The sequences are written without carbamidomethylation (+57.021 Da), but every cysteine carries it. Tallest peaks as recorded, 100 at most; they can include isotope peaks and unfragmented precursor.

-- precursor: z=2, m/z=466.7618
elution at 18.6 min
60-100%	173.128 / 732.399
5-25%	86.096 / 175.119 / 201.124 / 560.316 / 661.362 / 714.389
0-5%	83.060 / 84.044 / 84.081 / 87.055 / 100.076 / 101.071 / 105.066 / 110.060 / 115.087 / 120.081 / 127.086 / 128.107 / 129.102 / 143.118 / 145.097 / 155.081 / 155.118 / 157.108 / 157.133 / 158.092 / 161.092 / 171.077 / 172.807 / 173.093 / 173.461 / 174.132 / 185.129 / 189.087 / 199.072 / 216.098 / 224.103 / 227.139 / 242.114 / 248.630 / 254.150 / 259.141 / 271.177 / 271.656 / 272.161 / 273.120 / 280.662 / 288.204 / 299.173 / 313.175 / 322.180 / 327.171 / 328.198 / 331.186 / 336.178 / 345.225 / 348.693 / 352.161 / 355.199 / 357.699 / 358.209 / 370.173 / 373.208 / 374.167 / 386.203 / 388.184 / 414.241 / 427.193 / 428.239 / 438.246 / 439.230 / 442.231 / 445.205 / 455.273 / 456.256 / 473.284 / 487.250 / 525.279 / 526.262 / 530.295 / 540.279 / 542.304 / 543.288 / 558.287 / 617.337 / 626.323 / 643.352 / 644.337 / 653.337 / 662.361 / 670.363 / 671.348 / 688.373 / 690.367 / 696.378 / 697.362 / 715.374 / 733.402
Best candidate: SIATSQGLR [99%]
Mods: none; Molecular formula: C38H69N13O14; Precursor mass error: +0.4 ppm; Backbone bonds with an ion: 7 of 8; Precursor neutral mass: 931.509 Da; Order taken from the database: S1-I2
What each peak is:
- immonium Q-NH3, 84.04
- immonium L/I, 86.10
- immonium Q, 101.07
- internal AT-CO, 145.10
- internal AT-H2O, 155.08
- y1-H2O, 157.11
- internal IA-CO, 157.13
- y1-NH3, 158.09
- internal TS-CO, 161.09
- internal TS-H2O, 171.08
- internal AT, 173.09
- a2, 173.13
- a2 iso1, 174.13
- y1, 175.12
- internal IA, 185.13
- internal TS, 189.09
- b2, 201.12
- internal SQ, 216.10
- b3-H2O, 254.15
- y2-NH3, 271.18
- y5-H2O²⁺, 271.66
- b3, 272.16
- internal SQG, 273.12
- y5²⁺, 280.66
- y2, 288.20
- internal QGL, 299.17
- y6-H2O²⁺, 322.18
- y3-NH3, 328.20
- y6²⁺, 331.19
- y3, 345.23
- b4-H2O, 355.20
- y7-H2O²⁺, 357.70
- b4, 373.21
- internal TSQG, 374.17
- internal SQGL, 386.20
- internal ATSQ, 388.18
- y8-H2O²⁺, 414.24
- b5-H2O, 442.23
- y4-H2O, 455.27
- y4-NH3, 456.26
- y4, 473.28
- y5-H2O, 542.30
- y5-NH3, 543.29
- y5, 560.32
- y6-H2O, 643.35
- y6-NH3, 644.34
- y6, 661.36
- y6 iso1, 662.36
- y7-H2O, 714.39
- y7-NH3, 715.37
- y7, 732.40
- y7 iso1, 733.40

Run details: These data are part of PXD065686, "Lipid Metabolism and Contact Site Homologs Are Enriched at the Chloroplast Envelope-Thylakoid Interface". Organism: Lathyrus oleraceus. Experimental condition: material: chloroplast membrane fraction; extract: sucrose gradient membrane fraction, in-gel tryptic digest. Proteins were subjected to digestion with trypsin. Mass spectrometer: Orbitrap Eclipse.